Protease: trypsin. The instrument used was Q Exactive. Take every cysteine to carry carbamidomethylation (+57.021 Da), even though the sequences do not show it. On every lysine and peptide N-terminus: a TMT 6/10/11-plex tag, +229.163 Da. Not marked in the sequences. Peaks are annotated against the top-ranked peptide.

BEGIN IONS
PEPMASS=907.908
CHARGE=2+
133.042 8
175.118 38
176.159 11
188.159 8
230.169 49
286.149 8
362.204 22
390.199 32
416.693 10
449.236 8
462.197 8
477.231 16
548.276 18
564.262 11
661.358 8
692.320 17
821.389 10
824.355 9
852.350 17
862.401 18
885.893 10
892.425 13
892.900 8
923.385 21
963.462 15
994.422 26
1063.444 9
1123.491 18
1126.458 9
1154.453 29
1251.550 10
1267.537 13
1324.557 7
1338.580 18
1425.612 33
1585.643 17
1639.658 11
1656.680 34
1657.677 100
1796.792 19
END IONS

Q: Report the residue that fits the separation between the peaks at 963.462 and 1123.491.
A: The spacing of 160.029 matches cysteine (C) with carbamidomethylation, whose residue mass is 160.031.

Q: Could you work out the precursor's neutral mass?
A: From (m/z − 1.00728) × 2 we get 1813.801 Da.

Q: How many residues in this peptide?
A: 14 amino acid residues.

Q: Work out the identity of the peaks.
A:
| m/z | ion |
|---|---|
| 175.118 | y1 +R |
| 548.276 | y5 |
| 661.358 | y6 +I |
| 821.389 | y7 +C |
| 892.425 | y8 +A |
| 963.462 | y9 +A |
| 1123.491 | y10 +C |
| 1251.550 | y11 +Q |
| 1338.580 | y12 +S |
| 390.199 | b1 +C |
| 477.231 | b2 +S |
| 564.262 | b3 +S |
| 692.320 | b4 +Q |
| 852.350 | b5 +C |
| 923.385 | b6 +A |
| 994.422 | b7 +A |
| 1154.453 | b8 +C |
| 1267.537 | b9 +I |
| 1324.557 | b10 +G |
| 1425.612 | b11 +T |
| 286.149 | y2-NH3 |
| 362.204 | a1 |
| 449.236 | a2 |
| 824.355 | a5 |
| 1126.458 | a8 |
| 133.042 | immonium C(cam) |
| 230.169 | tag ion |

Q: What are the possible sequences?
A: CSSQCAACIGTSQR [99%]

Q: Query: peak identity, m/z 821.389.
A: What appears at m/z 821.389 is y7, namely the last 7 residues (CIGTSQR), charge 1+.

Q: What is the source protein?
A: Uncharacterized protein (NEMVEDRAFT_v1g217833, A7SUV6), residues 489 to 502.